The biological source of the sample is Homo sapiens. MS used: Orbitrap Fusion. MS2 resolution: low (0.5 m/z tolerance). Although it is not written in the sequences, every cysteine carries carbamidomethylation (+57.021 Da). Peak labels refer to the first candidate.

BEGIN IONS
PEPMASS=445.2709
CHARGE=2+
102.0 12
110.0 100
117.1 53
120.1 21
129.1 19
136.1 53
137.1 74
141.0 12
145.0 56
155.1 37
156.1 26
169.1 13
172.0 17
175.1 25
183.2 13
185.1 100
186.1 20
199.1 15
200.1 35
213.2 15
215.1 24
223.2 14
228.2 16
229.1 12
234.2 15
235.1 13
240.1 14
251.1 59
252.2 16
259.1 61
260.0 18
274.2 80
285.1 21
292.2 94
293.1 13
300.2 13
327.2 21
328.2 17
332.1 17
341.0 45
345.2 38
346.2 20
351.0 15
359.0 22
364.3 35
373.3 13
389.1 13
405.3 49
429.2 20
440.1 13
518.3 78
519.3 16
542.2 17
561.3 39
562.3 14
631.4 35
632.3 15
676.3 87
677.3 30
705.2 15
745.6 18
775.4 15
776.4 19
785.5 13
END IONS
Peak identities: 155.1 [y1], 292.2 [y2], 405.3 [y3], 518.3 [y4], 631.4 [y5], 745.6 [y6], 373.3 [y6²⁺], 145.0 [b2], 259.1 [b3], 137.1 [y1-H2O], 274.2 [y2-H2O], 785.5 [y7-NH3], 117.1 [a2], 110.0 [imm(H)], 519.3 [y4+i], 632.3 [y5+i]
Assignment: SGNILLHK[+8.0142] (99%)
PTMs: a heavy SILAC label on K8 | Calculated monoisotopic mass: 888.5273 Da | Mass error: -0.0 ppm | Bond coverage: 6 of 7 | Organism: Homo sapiens | Order not fixed by the main ion series: S1-G2